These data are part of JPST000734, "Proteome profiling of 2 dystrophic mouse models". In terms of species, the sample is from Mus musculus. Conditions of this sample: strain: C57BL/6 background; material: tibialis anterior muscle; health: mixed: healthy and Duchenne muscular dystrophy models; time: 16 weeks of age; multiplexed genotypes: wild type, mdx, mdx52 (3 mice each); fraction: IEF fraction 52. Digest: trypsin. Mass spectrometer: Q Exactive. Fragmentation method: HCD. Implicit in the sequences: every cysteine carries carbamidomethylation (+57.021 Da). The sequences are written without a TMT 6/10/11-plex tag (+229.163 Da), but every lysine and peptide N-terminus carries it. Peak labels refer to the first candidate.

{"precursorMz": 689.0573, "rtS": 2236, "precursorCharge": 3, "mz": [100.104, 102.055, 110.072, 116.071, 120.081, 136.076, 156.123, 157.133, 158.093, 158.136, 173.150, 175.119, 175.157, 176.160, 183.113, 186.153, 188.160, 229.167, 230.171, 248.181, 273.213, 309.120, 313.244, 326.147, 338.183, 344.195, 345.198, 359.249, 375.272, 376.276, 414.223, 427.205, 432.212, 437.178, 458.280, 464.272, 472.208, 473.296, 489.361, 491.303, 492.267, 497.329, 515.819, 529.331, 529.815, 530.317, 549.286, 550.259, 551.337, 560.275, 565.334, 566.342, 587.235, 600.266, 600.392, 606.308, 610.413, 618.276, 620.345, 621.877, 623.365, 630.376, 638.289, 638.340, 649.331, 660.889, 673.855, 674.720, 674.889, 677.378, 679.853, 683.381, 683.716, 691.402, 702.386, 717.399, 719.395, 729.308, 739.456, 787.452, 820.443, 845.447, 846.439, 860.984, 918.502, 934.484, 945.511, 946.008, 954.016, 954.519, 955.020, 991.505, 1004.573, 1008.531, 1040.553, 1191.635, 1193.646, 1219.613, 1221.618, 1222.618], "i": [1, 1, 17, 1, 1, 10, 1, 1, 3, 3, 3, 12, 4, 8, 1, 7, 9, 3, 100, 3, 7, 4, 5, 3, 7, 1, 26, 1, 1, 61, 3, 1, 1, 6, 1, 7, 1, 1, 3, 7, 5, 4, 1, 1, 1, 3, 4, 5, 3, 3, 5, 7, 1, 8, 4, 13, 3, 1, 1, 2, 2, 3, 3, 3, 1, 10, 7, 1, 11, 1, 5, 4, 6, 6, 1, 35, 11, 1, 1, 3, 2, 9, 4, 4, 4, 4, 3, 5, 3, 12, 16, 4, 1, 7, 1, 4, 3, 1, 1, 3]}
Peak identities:
intact tag: 230.171
y1: 376.276
y4: 717.399
b1: 345.198
b4: 606.308
b9^2+: 674.889
b5: 719.395
b12^2+: 845.447
y2: 491.303
y6^2+: 566.342
a2: 464.272
a5: 691.402
precursor-NH3^3+ iso1: 683.716
b2: 492.267
y12^2+: 860.984
b3: 549.286
b8: 991.505
b7: 934.484
precursor-NH3^3+: 683.381
y11^2+: 787.452
int TNGK: 630.376
y7^2+: 623.365
b6: 820.443
y2-H2O: 473.296
Imm-E: 102.055
int NGK: 529.331
Imm-F: 120.081
y3: 620.345
y1-NH3: 359.249
Peptide candidates: {"DFGGITNGKPEDK": 0.99}
Mods: only the fixed ones
Formula: C83[13C]12H152N19[15N]3O28
Calculated mass: 2064.1460 Da
Mass error: +2.0 ppm
Share of listed intensity explained: 54%
Cleavages seen: 12 of 12
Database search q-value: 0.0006
Source protein: Complex I assembly factor ACAD9, mitochondrial (Acad9, Q8JZN5)
Residues: 254-266
Neutral mass: 2064.150 Da
Stretches of unproven order: none